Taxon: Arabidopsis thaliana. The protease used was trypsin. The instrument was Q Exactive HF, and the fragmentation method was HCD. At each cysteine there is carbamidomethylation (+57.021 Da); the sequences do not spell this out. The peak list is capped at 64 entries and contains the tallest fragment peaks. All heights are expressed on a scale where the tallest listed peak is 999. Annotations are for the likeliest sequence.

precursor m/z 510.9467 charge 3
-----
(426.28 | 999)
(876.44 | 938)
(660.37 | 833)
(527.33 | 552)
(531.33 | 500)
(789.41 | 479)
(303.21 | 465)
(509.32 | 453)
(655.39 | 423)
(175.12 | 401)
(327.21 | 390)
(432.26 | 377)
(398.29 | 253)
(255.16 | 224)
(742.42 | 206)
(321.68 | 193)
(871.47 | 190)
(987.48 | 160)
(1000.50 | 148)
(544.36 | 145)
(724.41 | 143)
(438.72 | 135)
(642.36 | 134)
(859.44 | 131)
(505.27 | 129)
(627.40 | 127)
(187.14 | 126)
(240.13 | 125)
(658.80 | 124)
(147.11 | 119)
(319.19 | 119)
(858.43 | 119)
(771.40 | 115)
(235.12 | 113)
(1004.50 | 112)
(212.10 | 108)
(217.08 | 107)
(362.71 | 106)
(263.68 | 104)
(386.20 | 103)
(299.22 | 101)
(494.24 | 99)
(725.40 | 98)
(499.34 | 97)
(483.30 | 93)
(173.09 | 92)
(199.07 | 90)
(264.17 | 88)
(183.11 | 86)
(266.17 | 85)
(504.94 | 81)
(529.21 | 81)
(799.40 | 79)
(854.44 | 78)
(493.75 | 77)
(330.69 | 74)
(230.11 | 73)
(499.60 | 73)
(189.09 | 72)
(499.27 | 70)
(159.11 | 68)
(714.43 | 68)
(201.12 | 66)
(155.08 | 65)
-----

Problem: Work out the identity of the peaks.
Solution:
* 175.12 = y1
* 183.11 = int VT-18
* 189.09 = int SE-28
* 199.07 = int SE-18
* 201.12 = int VT
* 212.10 = int TQ-18
* 217.08 = int SE
* 230.11 = int TQ
* 255.16 = b5-18^2+
* 264.17 = b5^2+
* 266.17 = y4^2+
* 299.22 = a3
* 303.21 = y2
* 319.19 = b6-18^2+
* 321.68 = y5-18^2+
* 327.21 = b3
* 330.69 = y5^2+
* 362.71 = b7-18^2+
* 386.20 = y6-18^2+
* 398.29 = a4
* 426.28 = b4
* 432.26 = y3
* 438.72 = y7^2+
* 493.75 = y8-18^2+
* 494.24 = y8-17^2+
* 499.34 = a5
* 504.94 = precursor-18^3+
* 505.27 = precursor-17^3+
* 509.32 = b5-18
* 527.33 = b5
* 531.33 = y4
* 627.40 = a6
* 642.36 = y5-18
* 655.39 = b6
* 660.37 = y5
* 714.43 = a7
* 724.41 = b7-18
* 725.40 = b7-17
* 742.42 = b7
* 771.40 = y6-18
* 789.41 = y6
* 854.44 = b8-17
* 858.43 = y7-18
* 871.47 = b8
* 876.44 = y7
* 987.48 = y8-17
* 1000.50 = b9
* 1004.50 = y8

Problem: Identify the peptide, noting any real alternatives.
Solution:
1) RGIVTQSEEVEKR - 0.99

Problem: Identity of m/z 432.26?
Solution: It is y3 at m/z 432.26: the last 3 residues (EKR), charge 1+.

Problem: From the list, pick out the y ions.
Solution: y1, y2, y3, y4, y5, y6, y7 and y8.

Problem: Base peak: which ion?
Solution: The m/z 426.28 peak is b4, meaning the first 4 residues (RGIV), charge 1+.

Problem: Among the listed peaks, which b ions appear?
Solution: b3, b4, b5, b6, b7, b8 and b9.